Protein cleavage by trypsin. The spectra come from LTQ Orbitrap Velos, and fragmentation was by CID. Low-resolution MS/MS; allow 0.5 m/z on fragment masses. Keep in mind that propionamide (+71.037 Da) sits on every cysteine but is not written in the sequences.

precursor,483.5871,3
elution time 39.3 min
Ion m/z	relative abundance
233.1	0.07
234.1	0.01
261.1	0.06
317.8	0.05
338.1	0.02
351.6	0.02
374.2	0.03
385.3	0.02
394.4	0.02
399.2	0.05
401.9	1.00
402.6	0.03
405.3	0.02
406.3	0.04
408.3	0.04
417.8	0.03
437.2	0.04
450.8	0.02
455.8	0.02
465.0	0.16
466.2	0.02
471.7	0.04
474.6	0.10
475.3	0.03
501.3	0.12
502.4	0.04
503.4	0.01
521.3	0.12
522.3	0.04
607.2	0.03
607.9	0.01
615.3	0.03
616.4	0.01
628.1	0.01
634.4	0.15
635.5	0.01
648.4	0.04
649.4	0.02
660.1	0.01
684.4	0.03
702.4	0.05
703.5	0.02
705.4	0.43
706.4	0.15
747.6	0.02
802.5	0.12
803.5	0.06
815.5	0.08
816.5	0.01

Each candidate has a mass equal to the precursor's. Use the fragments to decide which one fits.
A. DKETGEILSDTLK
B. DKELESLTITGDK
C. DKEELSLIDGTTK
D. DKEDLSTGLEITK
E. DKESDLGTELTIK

Best fit: C
Ion types: b and y; matched: 2 for A, 10 for B, 16 for C, 1 for D and 1 for E.

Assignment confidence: 0.99
Identified fragments: 317.8 [y6(2+)], 374.2 [y7(2+)], 406.3 [y4], 408.3 [b7(2+)], 417.8 [y8(2+)], 465.0 [b8(2+)], 474.6 [y9(2+)], 521.3 [y5], 615.3 [b5], 616.4 [b5 isotope], 634.4 [y6], 635.5 [y6 isotope], 684.4 [b6-H2O], 702.4 [b6], 703.5 [b6 isotope], 747.6 [y7], 815.5 [b7], 816.5 [b7 isotope]